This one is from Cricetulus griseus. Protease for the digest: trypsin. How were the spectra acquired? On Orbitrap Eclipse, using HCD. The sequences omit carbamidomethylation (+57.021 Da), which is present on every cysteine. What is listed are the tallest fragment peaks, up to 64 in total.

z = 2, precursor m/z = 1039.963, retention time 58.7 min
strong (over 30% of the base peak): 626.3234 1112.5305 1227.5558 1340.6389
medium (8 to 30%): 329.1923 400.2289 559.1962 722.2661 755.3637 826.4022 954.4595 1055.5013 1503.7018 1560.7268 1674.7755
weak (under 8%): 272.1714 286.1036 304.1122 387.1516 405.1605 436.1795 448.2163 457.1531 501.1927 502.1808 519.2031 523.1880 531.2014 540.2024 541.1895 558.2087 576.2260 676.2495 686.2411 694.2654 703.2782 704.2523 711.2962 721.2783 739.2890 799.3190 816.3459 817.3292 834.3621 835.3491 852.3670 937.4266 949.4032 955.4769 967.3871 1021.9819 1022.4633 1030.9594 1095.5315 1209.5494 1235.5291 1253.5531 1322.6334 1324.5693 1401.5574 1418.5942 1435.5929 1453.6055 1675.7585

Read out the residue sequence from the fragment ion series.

The 2+ precursor ion, m/z 1039.963, has neutral mass 2077.911 Da.

y-ion series, C-terminus onward, starting at 19.018 (water plus a proton):
y2 272.1714: +253.1536 = possibly P + R
y3 329.1923: +57.0209 = G
y4 400.2289: +71.0366 = A
y6 626.3234: +226.0945 = possibly E + P
y7 755.3637: +129.0403 = E
y8 826.4022: +71.0385 = A
y9 954.4595: +128.0573 = Q
y10 1055.5013: +101.0418 = T
y11 1112.5305: +57.0292 = G
y12 1227.5558: +115.0253 = D
y13 1340.6389: +113.0831 = L/I
y14 1503.7018: +163.0629 = Y
y15 1560.7268: +57.0250 = G
y16 1674.7755: +114.0487 = N
Last y ion to whole peptide (MH+): 404.14 = a gap (residues unknown)

b series, read from the N-terminus, starting from a proton (1.007):
b(n) 304.1122: +303.1049 = a gap (residues unknown)
b(n) 405.1605: +101.0483 = T
b(n) 519.2031: +114.0426 = N
b(n) 576.2260: +57.0229 = G
b(n) 739.2890: +163.0630 = Y
b(n) 852.3670: +113.0780 = L/I
b(n) 967.3871: +115.0201 = D
b(n) 1324.5693: +357.1822 = a gap (residues unknown)
b(n) 1453.6055: +129.0362 = E

Result: [gap 303.1049]TNGYLDGTQAE[gap 226.0945]AG[gap 253.1536], incomplete where a mass is shown. L = Leu or Ile.

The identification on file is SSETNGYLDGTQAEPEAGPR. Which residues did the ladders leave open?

SSE weighs 303.107, for the gap of 303.1049.
PE weighs 226.095, for the gap of 226.0945.
PR weighs 253.154, for the gap of 253.1536.
The whole peptide comes to 2077.919 Da, against 2077.911 measured.

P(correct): 99%
Fragment annotation: 626.32 [y6+] | 1227.56 [y12+] | 1340.64 [y13+] | 1112.53 [y11+] | 954.46 [y9+] | 826.40 [y8+] | 755.36 [y7+] | 1560.73 [y15+] | 329.19 [y3+] | 400.23 [y4+] | 1503.70 [y14+] | 559.20 [b6-NH3+] | 1055.50 [y10+] | 722.27 [b7-NH3+] | 1674.78 [y16+] | 721.28 [b7-H2O+] | 286.10 [b3-H2O+] | 739.29 [b7+] | 1322.63 [y13-H2O+] | 576.23 [b6+] | 852.37 [b8+] | 405.16 [b4+] | 1209.55 [y12-H2O+] | 711.30 [a7+] | 1435.59 [b14-H2O+] | 1030.96 [prec-H2O++] | 272.17 [y2+] | 387.15 [b4-H2O+] | 304.11 [b3+] | 558.21 [b6-H2O+] | 1453.61 [b14+] | 519.20 [b5+] | 501.19 [b5-H2O+] | 967.39 [b9+] | 835.35 [b8-NH3+] | 502.18 [b5-NH3+] | 436.18 [int(TNGY)] | 1324.57 [b13+] | 834.36 [b8-H2O+] | 937.43 [y9-NH3+] | 448.22 [int(NGYL)]